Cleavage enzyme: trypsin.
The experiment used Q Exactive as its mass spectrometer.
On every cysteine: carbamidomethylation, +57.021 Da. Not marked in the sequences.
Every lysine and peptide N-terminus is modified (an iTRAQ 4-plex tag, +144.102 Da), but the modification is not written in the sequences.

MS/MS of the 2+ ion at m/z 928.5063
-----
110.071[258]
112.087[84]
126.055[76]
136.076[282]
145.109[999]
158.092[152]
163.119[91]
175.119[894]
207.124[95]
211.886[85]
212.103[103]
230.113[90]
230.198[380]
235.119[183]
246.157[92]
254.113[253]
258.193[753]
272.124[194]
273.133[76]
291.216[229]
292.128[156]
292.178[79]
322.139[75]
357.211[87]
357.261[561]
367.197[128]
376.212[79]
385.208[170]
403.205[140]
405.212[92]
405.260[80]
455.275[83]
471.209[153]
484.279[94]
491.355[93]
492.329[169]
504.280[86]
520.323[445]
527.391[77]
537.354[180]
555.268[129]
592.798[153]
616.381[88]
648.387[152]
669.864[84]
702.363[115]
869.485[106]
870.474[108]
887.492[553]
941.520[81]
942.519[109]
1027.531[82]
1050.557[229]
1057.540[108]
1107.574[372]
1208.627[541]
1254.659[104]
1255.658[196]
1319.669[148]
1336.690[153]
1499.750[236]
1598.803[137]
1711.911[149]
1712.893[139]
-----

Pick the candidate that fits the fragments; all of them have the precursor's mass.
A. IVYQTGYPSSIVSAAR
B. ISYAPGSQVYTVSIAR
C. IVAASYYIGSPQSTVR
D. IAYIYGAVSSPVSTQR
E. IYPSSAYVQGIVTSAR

Pick A, IVYQTGYPSSIVSAAR.

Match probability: 99%
Labelled peaks: {"cleaved tag": 145.109, "y1": 175.119, "b1": 258.193, "b2": 357.261, "y9": 887.492, "y12": 1208.627, "b3": 520.323, "a1": 230.198, "y11": 1107.574, "immonium Y": 136.076, "int PSS-H2O": 254.113, "y14": 1499.750, "y10": 1050.557, "int PSS": 272.124, "int PSSI": 385.208, "a3": 492.329, "int YQ": 292.128, "y13": 1336.690, "y1-NH3": 158.092, "b4": 648.387, "y13-NH3": 1319.669, "y15": 1598.803, "y9-NH3": 870.474, "y9-H2O": 869.485, "int QT-H2O": 212.103, "int PSSIV": 484.279, "y2": 246.157, "int QT": 230.113, "y6": 616.381, "immonium R-NH3": 112.087, "int TGY": 322.139}